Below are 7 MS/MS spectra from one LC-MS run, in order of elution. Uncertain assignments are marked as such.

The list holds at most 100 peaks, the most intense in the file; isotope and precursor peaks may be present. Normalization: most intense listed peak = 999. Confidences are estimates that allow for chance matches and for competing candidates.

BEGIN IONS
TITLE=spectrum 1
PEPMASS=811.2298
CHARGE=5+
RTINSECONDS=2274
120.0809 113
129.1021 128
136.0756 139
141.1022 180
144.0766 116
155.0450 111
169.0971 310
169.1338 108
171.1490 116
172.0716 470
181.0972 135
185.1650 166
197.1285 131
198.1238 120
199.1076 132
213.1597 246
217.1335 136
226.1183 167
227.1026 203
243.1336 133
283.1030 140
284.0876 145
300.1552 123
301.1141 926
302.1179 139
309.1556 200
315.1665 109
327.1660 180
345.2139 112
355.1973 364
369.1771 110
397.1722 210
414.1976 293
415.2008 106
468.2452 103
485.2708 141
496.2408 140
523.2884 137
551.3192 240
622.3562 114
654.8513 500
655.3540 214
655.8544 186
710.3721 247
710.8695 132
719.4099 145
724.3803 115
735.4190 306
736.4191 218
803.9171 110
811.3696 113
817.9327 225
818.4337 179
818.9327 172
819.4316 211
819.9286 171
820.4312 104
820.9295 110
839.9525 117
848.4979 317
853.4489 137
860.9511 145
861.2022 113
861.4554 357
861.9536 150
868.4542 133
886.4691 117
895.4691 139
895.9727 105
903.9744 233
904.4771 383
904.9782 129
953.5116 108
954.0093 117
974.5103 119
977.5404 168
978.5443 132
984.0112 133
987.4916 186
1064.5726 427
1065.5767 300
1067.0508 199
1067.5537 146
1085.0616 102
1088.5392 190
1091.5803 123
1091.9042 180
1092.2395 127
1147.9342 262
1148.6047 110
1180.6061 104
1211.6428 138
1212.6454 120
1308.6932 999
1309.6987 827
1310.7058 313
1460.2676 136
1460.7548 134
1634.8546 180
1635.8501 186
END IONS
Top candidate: NGELVVPAPEKPVPQGAAKGDYVTPTQPFSELSFRPTK
Confidence in the match: 0.90
Runners-up: nothing close
Modified residues: none | Chemical formula: C184H287N47O56 | Theoretical neutral mass: 4051.1055 Da | Matched intensity: 69% | Bonds covered: 13 of 37 | Residues whose order the peaks leave open: N1-G2, V5-A8, P9-V23, P25-Q27, S33-R35, P36-K38
Peaks accounted for:
| m/z | ion |
|---|---|
| 120.0809 | Imm-F |
| 129.1021 | y1-H2O |
| 136.0756 | Imm-Y |
| 141.1022 | PA-CO internal |
| 144.0766 | a2 |
| 155.0450 | b2-NH3 |
| 169.0971 | PA internal |
| 169.1338 | VP-CO internal |
| 172.0716 | b2 |
| 181.0972 | TP-H2O internal |
| 185.1650 | LV-CO internal |
| 197.1285 | VP internal |
| 198.1238 | PQ-CO internal |
| 199.1076 | TP internal |
| 213.1597 | LV internal |
| 226.1183 | PQ internal |
| 227.1026 | PE internal |
| 243.1336 | EL internal |
| 283.1030 | b3-H2O |
| 284.0876 | b3-NH3 |
| 300.1552 | GEL internal |
| 301.1141 | b3 |
| 302.1179 | b3 isotope |
| 309.1556 | PTQ-H2O internal |
| 327.1660 | PTQ internal |
| 345.2139 | y3 |
| 355.1973 | PEK internal |
| 397.1722 | b4-NH3 |
| 414.1976 | b4 |
| 415.2008 | b4 isotope |
| 496.2408 | b5-NH3 |
| 523.2884 | PAPEK internal |
| 551.3192 | PEKPV internal |
| 654.8513 | y11²⁺ |
| 655.3540 | y11²⁺ isotope |
| 655.8544 | y11²⁺ 2nd isotope |
| 710.3721 | y12-NH3²⁺ |
| 710.8695 | y12-NH3²⁺ isotope |
| 735.4190 | y6 |
| 736.4191 | y6 isotope |
| 817.9327 | y14²⁺ |
| 818.4337 | y14²⁺ isotope |
| 818.9327 | y14²⁺ 2nd isotope |
| 819.4316 | y14²⁺ 3rd isotope |
| 848.4979 | y7 |
| 868.4542 | y15²⁺ |
| 977.5404 | y8 |
| 978.5443 | y8 isotope |
| 1064.5726 | y9 |
| 1065.5767 | y9 isotope |
| 1091.5803 | y30³⁺ |
| 1211.6428 | y10 |
| 1212.6454 | y10 isotope |
| 1308.6932 | y11 |
| 1309.6987 | y11 isotope |
| 1310.7058 | y11 2nd isotope |
| 1634.8546 | y14 |
| 1635.8501 | y14 isotope |

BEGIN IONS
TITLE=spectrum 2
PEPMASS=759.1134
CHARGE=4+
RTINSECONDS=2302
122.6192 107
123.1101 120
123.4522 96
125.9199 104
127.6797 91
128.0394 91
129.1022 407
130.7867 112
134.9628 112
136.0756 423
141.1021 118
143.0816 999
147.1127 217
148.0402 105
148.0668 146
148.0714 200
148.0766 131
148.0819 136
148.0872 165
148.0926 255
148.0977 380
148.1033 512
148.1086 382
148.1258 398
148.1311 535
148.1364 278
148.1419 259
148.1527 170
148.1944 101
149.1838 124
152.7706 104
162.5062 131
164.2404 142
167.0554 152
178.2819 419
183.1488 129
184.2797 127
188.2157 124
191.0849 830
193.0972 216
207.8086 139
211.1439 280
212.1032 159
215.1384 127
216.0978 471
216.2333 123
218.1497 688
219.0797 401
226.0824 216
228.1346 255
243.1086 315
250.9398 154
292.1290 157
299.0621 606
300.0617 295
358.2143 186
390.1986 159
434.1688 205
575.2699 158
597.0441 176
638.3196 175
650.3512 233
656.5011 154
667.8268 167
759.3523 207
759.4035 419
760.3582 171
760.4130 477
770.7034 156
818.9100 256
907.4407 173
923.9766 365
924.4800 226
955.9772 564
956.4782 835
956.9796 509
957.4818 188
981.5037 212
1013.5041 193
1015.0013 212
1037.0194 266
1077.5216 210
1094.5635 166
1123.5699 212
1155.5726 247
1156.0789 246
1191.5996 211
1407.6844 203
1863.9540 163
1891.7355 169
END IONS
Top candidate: SMNTGYAGVQNPLFFKENTHM(ox)LFGDAK
Confidence in the match: 0.90
Runners-up: nothing close
Modified residues: oxidation on M21 | Chemical formula: C135H201N35O41S2 | Theoretical neutral mass: 3032.4161 Da | Matched intensity: 28% | Bonds covered: 8 of 26 | Residues whose order the peaks leave open: S1-M2, N3-T4, G5-N11, P12-E17, N18-M21, L22-F23, G24-D25
Peaks accounted for:
| m/z | ion |
|---|---|
| 129.1022 | y1-H2O |
| 136.0756 | Imm-Y |
| 147.1127 | y1 |
| 191.0849 | a2 |
| 218.1497 | y2 |
| 219.0797 | b2 |
| 390.1986 | y4 |
| 434.1688 | b4 |
| 575.2699 | y10²⁺ |
| 650.3512 | y6 |
| 923.9766 | y16-CH4SO²⁺ |
| 924.4800 | y16-CH4SO²⁺ isotope |
| 955.9772 | y16²⁺ |
| 956.4782 | y16²⁺ isotope |
| 956.9796 | y16²⁺ 2nd isotope |
| 957.4818 | y16²⁺ 3rd isotope |

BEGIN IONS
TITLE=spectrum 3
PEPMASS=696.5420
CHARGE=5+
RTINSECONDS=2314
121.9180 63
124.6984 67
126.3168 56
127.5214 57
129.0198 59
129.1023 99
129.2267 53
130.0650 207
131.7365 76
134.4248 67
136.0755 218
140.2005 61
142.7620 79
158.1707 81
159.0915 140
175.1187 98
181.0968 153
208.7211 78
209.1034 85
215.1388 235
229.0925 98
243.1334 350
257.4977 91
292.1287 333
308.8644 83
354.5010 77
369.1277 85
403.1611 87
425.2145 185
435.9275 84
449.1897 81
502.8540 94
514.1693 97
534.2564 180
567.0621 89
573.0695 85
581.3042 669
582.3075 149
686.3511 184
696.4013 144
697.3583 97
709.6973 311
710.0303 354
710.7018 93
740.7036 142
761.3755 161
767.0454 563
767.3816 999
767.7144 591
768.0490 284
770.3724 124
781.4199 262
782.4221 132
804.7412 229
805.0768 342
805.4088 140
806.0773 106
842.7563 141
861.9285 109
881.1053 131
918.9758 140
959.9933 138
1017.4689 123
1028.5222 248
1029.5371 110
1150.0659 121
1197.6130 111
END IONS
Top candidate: LEYQWTNNIGDAHTIGTRPDNGMLSLGVSYR
Confidence in the match: 0.60
Runners-up: nothing close
Peaks accounted for:
| m/z | ion |
|---|---|
| 136.0755 | Imm-Y |
| 159.0915 | Imm-W |
| 175.1187 | y1 |
| 215.1388 | a2 |
| 243.1334 | b2 |
| 425.2145 | y3 |
| 534.2564 | b4 |
| 581.3042 | y5 |
| 582.3075 | y5 isotope |
| 781.4199 | y7 |
| 782.4221 | y7 isotope |
| 861.9285 | y16²⁺ |
| 959.9933 | y18-H2O²⁺ |
| 1028.5222 | y19-H2O²⁺ |
| 1150.0659 | y22-H2O²⁺ |

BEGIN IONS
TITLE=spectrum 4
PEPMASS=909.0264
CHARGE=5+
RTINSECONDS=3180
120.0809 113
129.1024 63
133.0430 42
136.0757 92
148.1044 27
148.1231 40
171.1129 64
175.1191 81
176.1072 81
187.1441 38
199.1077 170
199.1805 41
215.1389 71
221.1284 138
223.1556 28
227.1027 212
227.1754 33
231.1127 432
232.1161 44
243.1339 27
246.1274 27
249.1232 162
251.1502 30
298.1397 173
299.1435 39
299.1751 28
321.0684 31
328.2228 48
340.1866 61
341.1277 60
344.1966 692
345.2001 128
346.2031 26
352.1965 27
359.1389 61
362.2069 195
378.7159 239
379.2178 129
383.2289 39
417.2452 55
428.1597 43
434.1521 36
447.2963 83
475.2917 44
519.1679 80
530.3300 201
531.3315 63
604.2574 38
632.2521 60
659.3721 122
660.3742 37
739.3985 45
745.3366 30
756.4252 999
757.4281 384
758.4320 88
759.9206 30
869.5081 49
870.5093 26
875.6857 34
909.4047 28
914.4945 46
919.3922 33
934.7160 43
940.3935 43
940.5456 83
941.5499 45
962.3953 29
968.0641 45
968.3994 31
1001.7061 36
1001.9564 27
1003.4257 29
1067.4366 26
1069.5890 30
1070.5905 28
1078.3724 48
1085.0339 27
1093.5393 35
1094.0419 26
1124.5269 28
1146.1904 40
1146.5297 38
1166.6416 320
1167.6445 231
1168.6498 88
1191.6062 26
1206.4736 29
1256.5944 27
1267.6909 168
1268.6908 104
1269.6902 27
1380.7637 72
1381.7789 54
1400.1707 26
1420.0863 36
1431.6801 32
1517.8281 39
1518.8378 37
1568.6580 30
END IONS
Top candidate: FTLLPTC(cam)C(cam)LGNC(cam)DKGPNM(ox)M(ox)IDEDTHAHLTPEAIPELLER
Confidence in the match: 0.90
Runners-up: nothing close
Modified residues: carbamidomethylation on C7, carbamidomethylation on C8, carbamidomethylation on C12, oxidation on M18 and oxidation on M19 | Chemical formula: C192H306N52O65S5 | Theoretical neutral mass: 4540.0841 Da | Matched intensity: 85% | Bonds covered: 16 of 38 | Residues whose order the peaks leave open: F1-T2, P5-I20, D21-A26, L37-E38
Peaks accounted for:
| m/z | ion |
|---|---|
| 120.0809 | Imm-F |
| 133.0430 | Imm-C(cam) |
| 171.1129 | LG internal |
| 175.1191 | y1 |
| 187.1441 | TL-CO internal |
| 199.1077 | PT internal |
| 199.1805 | LL-CO internal |
| 215.1389 | TL internal |
| 221.1284 | a2 |
| 223.1556 | HL-CO internal |
| 227.1027 | PE internal |
| 227.1754 | LL internal |
| 231.1127 | b2-H2O |
| 232.1161 | b2-H2O isotope |
| 243.1339 | EL internal |
| 249.1232 | b2 |
| 251.1502 | HL internal |
| 298.1397 | PEA internal |
| 299.1435 | PEA internal isotope |
| 321.0684 | C(cam)C(cam) internal |
| 328.2228 | TLL internal |
| 340.1866 | IPE internal |
| 341.1277 | PTC(cam)-H2O internal |
| 344.1966 | b3-H2O |
| 345.2001 | b3-H2O isotope |
| 346.2031 | b3-H2O 2nd isotope |
| 352.1965 | HLT internal |
| 359.1389 | PTC(cam) internal |
| 362.2069 | b3 |
| 378.7159 | y6²⁺ |
| 379.2178 | y6²⁺ isotope |
| 417.2452 | y3 |
| 434.1521 | C(cam)C(cam)L internal |
| 447.2963 | a4 |
| 475.2917 | b4 |
| 519.1679 | PTC(cam)C(cam) internal |
| 530.3300 | y4 |
| 531.3315 | y4 isotope |
| 632.2521 | PTC(cam)C(cam)L internal |
| 659.3721 | y5 |
| 660.3742 | y5 isotope |
| 739.3985 | y6-NH3 |
| 756.4252 | y6 |
| 757.4281 | y6 isotope |
| 758.4320 | y6 2nd isotope |
| 869.5081 | y7 |
| 870.5093 | y7 isotope |
| 940.5456 | y8 |
| 941.5499 | y8 isotope |
| 1069.5890 | y9 |
| 1070.5905 | y9 isotope |
| 1085.0339 | y19-NH3²⁺ |
| 1093.5393 | y19²⁺ |
| 1094.0419 | y19²⁺ isotope |
| 1166.6416 | y10 |
| 1167.6445 | y10 isotope |
| 1168.6498 | y10 2nd isotope |
| 1267.6909 | y11 |
| 1268.6908 | y11 isotope |
| 1269.6902 | y11 2nd isotope |
| 1380.7637 | y12 |
| 1381.7789 | y12 isotope |
| 1517.8281 | y13 |
| 1518.8378 | y13 isotope |

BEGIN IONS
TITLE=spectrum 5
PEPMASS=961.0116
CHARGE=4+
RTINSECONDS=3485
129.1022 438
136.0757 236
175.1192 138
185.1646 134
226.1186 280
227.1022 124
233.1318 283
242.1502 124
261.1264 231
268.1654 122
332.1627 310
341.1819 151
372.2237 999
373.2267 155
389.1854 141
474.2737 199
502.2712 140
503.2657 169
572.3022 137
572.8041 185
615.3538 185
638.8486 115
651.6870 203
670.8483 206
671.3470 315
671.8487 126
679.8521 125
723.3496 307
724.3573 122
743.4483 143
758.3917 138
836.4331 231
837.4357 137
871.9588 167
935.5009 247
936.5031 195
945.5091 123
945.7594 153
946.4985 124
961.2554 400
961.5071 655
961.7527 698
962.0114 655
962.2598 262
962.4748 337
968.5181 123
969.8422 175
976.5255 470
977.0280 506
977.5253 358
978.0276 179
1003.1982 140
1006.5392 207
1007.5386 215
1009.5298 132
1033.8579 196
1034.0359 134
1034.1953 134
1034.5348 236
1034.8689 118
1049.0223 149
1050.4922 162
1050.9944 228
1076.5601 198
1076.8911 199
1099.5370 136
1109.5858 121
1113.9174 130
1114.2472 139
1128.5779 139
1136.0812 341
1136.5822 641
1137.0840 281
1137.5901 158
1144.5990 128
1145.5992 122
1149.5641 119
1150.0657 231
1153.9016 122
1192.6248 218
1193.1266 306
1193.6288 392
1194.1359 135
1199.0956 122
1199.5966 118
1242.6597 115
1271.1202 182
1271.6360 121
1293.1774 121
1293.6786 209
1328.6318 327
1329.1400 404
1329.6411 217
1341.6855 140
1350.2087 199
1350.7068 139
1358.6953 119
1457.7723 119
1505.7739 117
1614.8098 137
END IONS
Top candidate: M(ox)LAGLLKPDSGSATVIGFDPIKNDGALHAVLGYMPQK
Confidence in the match: 0.99
Runners-up: nothing close
Modified residues: oxidation on M1 | Chemical formula: C172H278N44O51S2 | Theoretical neutral mass: 3839.9954 Da | Matched intensity: 55% | Bonds covered: 19 of 36 | Residues whose order the peaks leave open: M1-L2, P8-T14, G17-F18, P20-A26, G32-Y33, P35-K37
Peaks accounted for:
| m/z | ion |
|---|---|
| 129.1022 | y1-H2O |
| 136.0757 | Imm-Y |
| 226.1186 | PQ internal |
| 233.1318 | a2 |
| 242.1502 | LAG internal |
| 261.1264 | b2 |
| 268.1654 | b3-CH4SO |
| 332.1627 | b3 |
| 341.1819 | KPD internal |
| 372.2237 | y3 |
| 373.2267 | y3 isotope |
| 389.1854 | b4 |
| 474.2737 | a5 |
| 502.2712 | b5 |
| 503.2657 | y4 |
| 572.3022 | y10²⁺ |
| 572.8041 | y10²⁺ isotope |
| 615.3538 | b6 |
| 670.8483 | b14-H2O²⁺ |
| 671.3470 | b14-H2O²⁺ isotope |
| 671.8487 | b14-H2O²⁺ 2nd isotope |
| 679.8521 | b14²⁺ |
| 723.3496 | y6 |
| 724.3573 | y6 isotope |
| 743.4483 | b7 |
| 836.4331 | y7 |
| 837.4357 | y7 isotope |
| 935.5009 | y8 |
| 936.5031 | y8 isotope |
| 976.5255 | y18²⁺ |
| 977.0280 | y18²⁺ isotope |
| 977.5253 | y18²⁺ 2nd isotope |
| 978.0276 | y18²⁺ 3rd isotope |
| 1006.5392 | y9 |
| 1007.5386 | y9 isotope |
| 1034.0359 | y19²⁺ |
| 1034.5348 | y19²⁺ isotope |
| 1113.9174 | y32³⁺ |
| 1114.2472 | y32³⁺ isotope |
| 1136.0812 | y21²⁺ |
| 1136.5822 | y21²⁺ isotope |
| 1137.0840 | y21²⁺ 2nd isotope |
| 1137.5901 | y21²⁺ 3rd isotope |
| 1192.6248 | y22²⁺ |
| 1193.1266 | y22²⁺ isotope |
| 1193.6288 | y22²⁺ 2nd isotope |
| 1194.1359 | y22²⁺ 3rd isotope |
| 1293.1774 | b26²⁺ |
| 1293.6786 | b26²⁺ isotope |
| 1358.6953 | b14 |
| 1457.7723 | b15 |

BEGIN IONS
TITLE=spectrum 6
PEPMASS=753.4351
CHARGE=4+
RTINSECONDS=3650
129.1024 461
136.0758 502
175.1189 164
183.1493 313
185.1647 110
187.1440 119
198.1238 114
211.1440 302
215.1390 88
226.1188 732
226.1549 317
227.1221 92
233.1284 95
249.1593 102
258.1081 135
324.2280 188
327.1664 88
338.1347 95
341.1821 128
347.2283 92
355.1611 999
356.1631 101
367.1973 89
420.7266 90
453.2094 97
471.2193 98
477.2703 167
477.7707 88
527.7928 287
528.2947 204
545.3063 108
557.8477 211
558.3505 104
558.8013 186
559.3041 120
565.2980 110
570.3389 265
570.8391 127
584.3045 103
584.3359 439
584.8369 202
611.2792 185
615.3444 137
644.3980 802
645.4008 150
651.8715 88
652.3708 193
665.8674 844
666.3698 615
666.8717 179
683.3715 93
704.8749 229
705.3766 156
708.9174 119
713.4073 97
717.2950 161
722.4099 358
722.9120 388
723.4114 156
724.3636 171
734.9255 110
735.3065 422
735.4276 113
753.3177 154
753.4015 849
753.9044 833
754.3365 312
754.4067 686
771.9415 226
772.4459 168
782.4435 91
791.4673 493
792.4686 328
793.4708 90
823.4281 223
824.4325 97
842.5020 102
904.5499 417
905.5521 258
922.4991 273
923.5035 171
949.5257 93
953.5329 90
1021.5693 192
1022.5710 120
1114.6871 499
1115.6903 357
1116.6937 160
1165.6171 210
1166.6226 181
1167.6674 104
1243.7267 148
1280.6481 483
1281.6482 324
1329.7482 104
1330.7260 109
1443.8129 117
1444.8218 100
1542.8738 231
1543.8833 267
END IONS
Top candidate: LTPVHAHQLGIYLVPQEPLLFPSLSIK
Confidence in the match: 0.99
Runners-up: nothing close
Modified residues: none | Chemical formula: C144H228N34O36 | Theoretical neutral mass: 3009.7055 Da | Matched intensity: 50% | Bonds covered: 12 of 26 | Residues whose order the peaks leave open: L1-T2, P3-G10, P15-Q16, P18-L19, P22-L24, S25-K27
Peaks accounted for:
| m/z | ion |
|---|---|
| 129.1024 | y1-H2O |
| 136.0758 | Imm-Y |
| 187.1440 | a2 |
| 215.1390 | b2 |
| 324.2280 | PLL internal |
| 347.2283 | y3 |
| 355.1611 | PQE internal |
| 356.1631 | PQE internal isotope |
| 527.7928 | b10²⁺ |
| 528.2947 | b10²⁺ isotope |
| 557.8477 | y10²⁺ |
| 558.3505 | y10²⁺ isotope |
| 565.2980 | PQEPL internal |
| 584.3359 | b11²⁺ |
| 584.8369 | b11²⁺ isotope |
| 644.3980 | y6 |
| 645.4008 | y6 isotope |
| 665.8674 | b12²⁺ |
| 666.3698 | b12²⁺ isotope |
| 666.8717 | b12²⁺ 2nd isotope |
| 713.4073 | b13-H2O²⁺ |
| 722.4099 | b13²⁺ |
| 722.9120 | b13²⁺ isotope |
| 723.4114 | b13²⁺ 2nd isotope |
| 734.9255 | y13²⁺ |
| 735.4276 | y13²⁺ isotope |
| 771.9415 | b14²⁺ |
| 772.4459 | b14²⁺ isotope |
| 791.4673 | y7 |
| 792.4686 | y7 isotope |
| 793.4708 | y7 2nd isotope |
| 904.5499 | y8 |
| 905.5521 | y8 isotope |
| 1114.6871 | y10 |
| 1115.6903 | y10 isotope |
| 1116.6937 | y10 2nd isotope |
| 1167.6674 | b11 |
| 1243.7267 | y11 |
| 1330.7260 | b12 |
| 1443.8129 | b13 |
| 1444.8218 | b13 isotope |
| 1542.8738 | b14 |
| 1543.8833 | b14 isotope |

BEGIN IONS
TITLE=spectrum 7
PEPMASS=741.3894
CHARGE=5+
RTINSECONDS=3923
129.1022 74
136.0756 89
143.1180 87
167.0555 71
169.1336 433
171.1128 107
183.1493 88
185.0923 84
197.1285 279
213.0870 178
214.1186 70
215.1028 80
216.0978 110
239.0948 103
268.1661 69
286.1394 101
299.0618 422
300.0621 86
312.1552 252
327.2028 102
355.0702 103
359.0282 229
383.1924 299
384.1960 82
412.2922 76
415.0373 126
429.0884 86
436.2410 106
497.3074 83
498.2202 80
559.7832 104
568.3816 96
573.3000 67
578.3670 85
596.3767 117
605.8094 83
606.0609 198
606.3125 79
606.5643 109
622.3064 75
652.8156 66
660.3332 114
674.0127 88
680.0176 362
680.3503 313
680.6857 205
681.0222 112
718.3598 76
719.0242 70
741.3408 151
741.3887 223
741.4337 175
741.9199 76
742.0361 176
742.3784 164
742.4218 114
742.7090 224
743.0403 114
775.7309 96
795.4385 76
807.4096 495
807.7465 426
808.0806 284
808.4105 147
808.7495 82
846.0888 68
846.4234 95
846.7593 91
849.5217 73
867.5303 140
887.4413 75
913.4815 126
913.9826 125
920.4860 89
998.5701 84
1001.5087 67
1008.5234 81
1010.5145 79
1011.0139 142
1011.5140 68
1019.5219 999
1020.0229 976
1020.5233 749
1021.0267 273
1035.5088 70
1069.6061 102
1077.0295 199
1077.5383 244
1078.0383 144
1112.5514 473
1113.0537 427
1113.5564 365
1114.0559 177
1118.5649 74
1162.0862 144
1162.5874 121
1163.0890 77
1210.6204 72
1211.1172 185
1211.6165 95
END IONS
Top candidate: LGLGVGVIASMAVDPVADPDLVRVDAHDIFSHSTTK
Confidence in the match: 0.99
Runners-up: nothing close
Modified residues: none | Chemical formula: C163H264N44O52S | Theoretical neutral mass: 3701.9087 Da | Matched intensity: 66% | Bonds covered: 18 of 35 | Residues whose order the peaks leave open: L1-G2, L3-G6, I8-S10, V13-D14, P19-D20, L21-D25, A26-H27, I29-F30, S33-K36
Peaks accounted for:
| m/z | ion |
|---|---|
| 129.1022 | y1-H2O |
| 143.1180 | a2 |
| 169.1336 | PV-CO internal |
| 171.1128 | b2 |
| 185.0923 | DP-CO internal |
| 197.1285 | PV internal |
| 213.0870 | DP internal |
| 214.1186 | GVG internal |
| 215.1028 | VD internal |
| 268.1661 | PVA internal |
| 286.1394 | AVD internal |
| 312.1552 | VDP internal |
| 327.2028 | GLGV internal |
| 383.1924 | AVDP internal |
| 384.1960 | AVDP internal isotope |
| 436.2410 | y4 |
| 497.3074 | b6 |
| 568.3816 | a7 |
| 573.3000 | y5 |
| 578.3670 | b7-H2O |
| 596.3767 | b7 |
| 622.3064 | y11²⁺ |
| 660.3332 | y6 |
| 680.0176 | y18³⁺ |
| 680.3503 | y18³⁺ isotope |
| 680.6857 | y18³⁺ 2nd isotope |
| 681.0222 | y18³⁺ 3rd isotope |
| 718.3598 | y19³⁺ |
| 741.3887 | prec⁵⁺ |
| 849.5217 | b10-H2O |
| 867.5303 | b10 |
| 913.4815 | y16²⁺ |
| 913.9826 | y16²⁺ isotope |
| 920.4860 | y8 |
| 998.5701 | b11 |
| 1010.5145 | y18-H2O²⁺ |
| 1011.0139 | y18-NH3²⁺ |
| 1011.5140 | y18-NH3²⁺ isotope |
| 1019.5219 | y18²⁺ |
| 1020.0229 | y18²⁺ isotope |
| 1020.5233 | y18²⁺ 2nd isotope |
| 1021.0267 | y18²⁺ 3rd isotope |
| 1035.5088 | y9 |
| 1069.6061 | b12 |
| 1077.0295 | y19²⁺ |
| 1077.5383 | y19²⁺ isotope |
| 1078.0383 | y19²⁺ 2nd isotope |
| 1112.5514 | y20²⁺ |
| 1113.0537 | y20²⁺ isotope |
| 1113.5564 | y20²⁺ 2nd isotope |
| 1114.0559 | y20²⁺ 3rd isotope |
| 1162.0862 | y21²⁺ |
| 1162.5874 | y21²⁺ isotope |
| 1163.0890 | y21²⁺ 2nd isotope |
| 1210.6204 | y22²⁺ |
| 1211.1172 | y22²⁺ isotope |
| 1211.6165 | y22²⁺ 2nd isotope |

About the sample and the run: Organism(s): Escherichia coli. Conditions of this sample: run type: fraction series; strain: K12; material: cells; treatment: photo-leucine labelling and in-cell UV crosslinking; dose: 0.75 mM photo-leucine; time: 22 h growth; medium: M9 minimal medium with 0.2% glucose; extract: membrane fraction, crosslinked peptides enriched by SCX and SEC; fraction: SCX18_SEC6. For digestion, trypsin was used. Run on Orbitrap Fusion Lumos.